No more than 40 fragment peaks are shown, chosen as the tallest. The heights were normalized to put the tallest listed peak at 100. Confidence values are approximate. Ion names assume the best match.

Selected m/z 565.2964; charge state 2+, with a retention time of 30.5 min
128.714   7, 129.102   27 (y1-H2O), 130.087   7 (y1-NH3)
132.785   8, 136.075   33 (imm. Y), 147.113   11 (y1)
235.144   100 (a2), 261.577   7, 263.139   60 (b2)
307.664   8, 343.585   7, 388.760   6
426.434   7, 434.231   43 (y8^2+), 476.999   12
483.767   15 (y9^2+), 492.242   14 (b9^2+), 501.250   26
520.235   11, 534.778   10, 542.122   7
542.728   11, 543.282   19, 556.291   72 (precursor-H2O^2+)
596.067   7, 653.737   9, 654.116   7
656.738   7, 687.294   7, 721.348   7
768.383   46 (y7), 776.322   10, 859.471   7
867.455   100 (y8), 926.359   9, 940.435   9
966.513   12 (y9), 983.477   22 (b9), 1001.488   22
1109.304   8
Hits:
  YVVGSKPTEK with a sodium ion in place of a proton (+21.982 Da) (unlocalised), probability 40%
Precursor neutral mass: 1128.578 Da

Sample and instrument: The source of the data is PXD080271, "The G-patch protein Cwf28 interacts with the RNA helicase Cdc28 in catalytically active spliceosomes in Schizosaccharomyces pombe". The sample comes from Schizosaccharomyces pombe. Experimental condition: strain: h- cwf28-TAP::KanMX4; genotype: Cwf28 C-terminally TAP-tagged; material: tandem affinity purification eluate from cells; treatment: bait: Cwf28-TAP; medium: YE + 5S, 32 °C; extract: tandem affinity purification, tryptic digest. Proteins were cut into peptides with trypsin. Spectra were recorded on LTQ Orbitrap Elite using HCD fragmentation.